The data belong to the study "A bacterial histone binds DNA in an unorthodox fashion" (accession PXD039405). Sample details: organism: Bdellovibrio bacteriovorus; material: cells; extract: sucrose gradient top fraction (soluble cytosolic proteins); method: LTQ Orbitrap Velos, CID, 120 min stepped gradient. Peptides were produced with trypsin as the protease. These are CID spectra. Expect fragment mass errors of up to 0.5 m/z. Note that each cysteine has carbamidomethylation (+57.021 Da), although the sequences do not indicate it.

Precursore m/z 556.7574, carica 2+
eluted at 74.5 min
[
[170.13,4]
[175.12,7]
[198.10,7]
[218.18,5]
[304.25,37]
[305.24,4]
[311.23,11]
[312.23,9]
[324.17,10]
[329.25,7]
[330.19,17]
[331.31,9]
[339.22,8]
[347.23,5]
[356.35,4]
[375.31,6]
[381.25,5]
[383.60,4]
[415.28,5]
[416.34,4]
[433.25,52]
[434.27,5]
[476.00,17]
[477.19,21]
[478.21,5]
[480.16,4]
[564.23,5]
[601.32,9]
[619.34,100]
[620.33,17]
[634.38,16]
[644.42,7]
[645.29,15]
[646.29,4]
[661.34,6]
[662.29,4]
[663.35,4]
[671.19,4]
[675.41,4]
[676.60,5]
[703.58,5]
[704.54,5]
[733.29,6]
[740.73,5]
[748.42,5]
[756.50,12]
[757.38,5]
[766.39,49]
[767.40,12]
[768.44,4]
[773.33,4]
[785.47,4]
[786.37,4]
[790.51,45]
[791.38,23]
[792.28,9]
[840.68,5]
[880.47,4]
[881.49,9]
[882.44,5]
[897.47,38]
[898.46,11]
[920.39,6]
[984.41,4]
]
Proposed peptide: QSMFSVEER (99%)
Molecular formula: C46H73N13O17S
Backbone bonds with an ion: 7 of 8
Protein: Phosphopantetheine adenylyltransferase (coaD, Q6MQ60)
Protein positions: 43-51
Species: Bdellovibrio bacteriovorus
Fragment annotation: 175.12: y1+; 198.10: b2-H2O+; 304.25: y2+; 329.25: b3-H2O+; 330.19: b3-NH3+; 347.23: b3+; 415.28: y3-H2O+; 433.25: y3+; 434.27: y3+ isotope; 477.19: b4-NH3+; 478.21: b4-NH3+ isotope; 564.23: b5-NH3+; 601.32: y5-H2O+; 619.34: y5+; 620.33: y5+ isotope; 663.35: b6-NH3+; 748.42: y6-H2O+; 766.39: y6+; 767.40: y6+ isotope; 880.47: y7-NH3+; 897.47: y7+; 898.46: y7+ isotope; 920.39: b8-H2O+; 984.41: y8+